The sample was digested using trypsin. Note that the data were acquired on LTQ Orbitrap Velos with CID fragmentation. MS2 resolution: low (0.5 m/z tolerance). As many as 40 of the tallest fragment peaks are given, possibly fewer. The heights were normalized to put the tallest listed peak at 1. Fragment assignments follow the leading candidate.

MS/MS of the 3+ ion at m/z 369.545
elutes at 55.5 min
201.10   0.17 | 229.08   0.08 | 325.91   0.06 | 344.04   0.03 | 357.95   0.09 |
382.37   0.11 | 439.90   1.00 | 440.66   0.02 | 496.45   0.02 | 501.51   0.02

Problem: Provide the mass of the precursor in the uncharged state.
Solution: 1105.613 Da, obtained as 3 × (m/z − 1.00728).

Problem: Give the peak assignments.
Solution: 201.10 [a2], 229.08 [b2 or b4^2], 325.91 [y5^2], 344.04 [b3], 382.37 [y6^2], 439.90 [y7^2]

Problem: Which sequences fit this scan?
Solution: DLDIFSLRK (prob. 99%)